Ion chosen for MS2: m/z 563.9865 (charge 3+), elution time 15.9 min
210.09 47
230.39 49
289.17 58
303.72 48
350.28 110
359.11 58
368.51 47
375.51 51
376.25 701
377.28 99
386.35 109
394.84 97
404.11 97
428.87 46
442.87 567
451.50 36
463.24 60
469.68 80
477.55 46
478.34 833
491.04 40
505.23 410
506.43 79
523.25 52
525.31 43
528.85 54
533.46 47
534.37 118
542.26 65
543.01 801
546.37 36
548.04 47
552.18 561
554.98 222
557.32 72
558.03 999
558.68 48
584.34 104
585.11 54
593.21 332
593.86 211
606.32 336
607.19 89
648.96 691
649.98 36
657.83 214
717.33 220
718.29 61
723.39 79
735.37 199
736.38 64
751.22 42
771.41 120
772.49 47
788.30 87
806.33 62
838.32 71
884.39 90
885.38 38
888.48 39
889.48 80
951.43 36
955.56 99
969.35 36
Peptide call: [TMT6plex]-TASAPNLAETEK[TMT6plex]
Match probability: 0.99
Mods: a TMT 6/10/11-plex tag on the N-terminus and a TMT 6/10/11-plex tag on K12 | Calculated monoisotopic mass: 1688.9351 Da | Mass error: +1.5 ppm | Backbone bonds with an ion: 6 of 11 | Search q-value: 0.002 | Observed mass: 1688.938 Da | Stretches of unproven order: T1-N6
Fragment matches:
- 303.72: y3++
- 376.25: y1
- 377.28: y1 isotope
- 386.35: b6++
- 442.87: b7++
- 478.34: b8++
- 505.23: y2
- 506.43: y2 isotope
- 542.26: b4-H2O
- 543.01: b9++
- 558.03: precursor-H2O+++
- 584.34: b10-H2O++
- 593.21: b10++
- 606.32: y3
- 607.19: y3 isotope
- 648.96: b11-H2O++
- 657.83: b11++
- 717.33: y4-H2O
- 718.29: y4-H2O isotope
- 735.37: y4
- 736.38: y4 isotope
- 771.41: b6
- 772.49: b6 isotope
- 806.33: y5
- 884.39: b7
- 885.38: b7 isotope
- 955.56: b8

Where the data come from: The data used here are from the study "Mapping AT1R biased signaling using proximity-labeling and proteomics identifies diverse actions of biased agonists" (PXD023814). organism=Homo sapiens. Enzymatic digestion was performed using trypsin. Fragmentation | CID. Fragments were measured at unit resolution, so match them within 0.5 m/z.